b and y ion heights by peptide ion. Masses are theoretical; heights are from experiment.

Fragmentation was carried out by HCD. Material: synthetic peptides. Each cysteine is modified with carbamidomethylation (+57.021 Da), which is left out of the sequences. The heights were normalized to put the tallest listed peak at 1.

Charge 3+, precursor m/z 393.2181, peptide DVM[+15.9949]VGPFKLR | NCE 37
175.119; 0.478 (y1)
215.103; 0.101 (b2)
288.203; 0.333 (y2)
330.713; 0.275 (y5^2)
359.224; 0.377 (y6^2)
362.138; 0.043 (b3)
408.758; 0.029 (y7^2)
416.298; 0.319 (y3)
563.366; 0.464 (y4)
660.419; 0.420 (y5)
717.441; 1.000 (y6)
816.509; 0.145 (y7)

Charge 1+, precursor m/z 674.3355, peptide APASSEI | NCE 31
169.097; 1.000 (b2)
240.134; 0.660 (b3)
327.166; 0.740 (b4)
414.198; 0.260 (b5)
543.241; 0.530 (b6)
603.298; 0.500 (y6)

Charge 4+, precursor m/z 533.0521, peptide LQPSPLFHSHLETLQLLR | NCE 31
175.119; 0.099 (y1)
242.150; 0.527 (b2)
288.203; 0.055 (y2)
401.287; 0.143 (y3)
498.612; 0.011 (y12^3)
529.346; 0.275 (y4)
561.835; 0.055 (y9^2)
568.658; 0.571 (y14^3)
597.669; 0.121 (y15^3)
605.351; 0.077 (y10^2)
630.019; 0.220 (y16^3)
642.430; 0.099 (y5)
673.881; 0.209 (y11^2)
743.477; 0.209 (y6)
747.415; 0.330 (y12^2)
803.957; 0.154 (y13^2)
852.483; 1.000 (y14^2)
872.520; 0.220 (y7)
895.999; 0.308 (y15^2)
985.604; 0.132 (y8)
1122.663; 0.088 (y9)
1209.695; 0.110 (y10)
1346.754; 0.022 (y11)

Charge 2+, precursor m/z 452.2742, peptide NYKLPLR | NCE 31
175.119; 0.210 (y1)
278.114; 0.100 (b2)
288.203; 0.020 (y2)
313.721; 0.140 (y5^2)
385.256; 0.870 (y3)
395.253; 0.140 (y6^2)
406.208; 0.020 (b3)
498.340; 0.970 (y4)
519.293; 0.080 (b4)
626.435; 1.000 (y5)
789.498; 0.090 (y6)

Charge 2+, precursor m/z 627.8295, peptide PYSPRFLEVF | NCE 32
166.086; 0.480 (y1)
261.123; 0.340 (b2)
265.155; 0.160 (y2)
348.155; 0.160 (b3)
374.692; 0.020 (b6^2)
431.235; 0.060 (b7^2)
495.756; 0.420 (b8^2)
545.290; 0.080 (b9^2)
601.309; 0.040 (b5)
748.378; 0.030 (b6)
810.451; 0.020 (y6)
861.462; 0.090 (b7)
907.504; 0.300 (y7)
990.504; 1.000 (b8)
994.536; 0.780 (y8)
1089.573; 0.200 (b9)
1157.599; 0.380 (y9)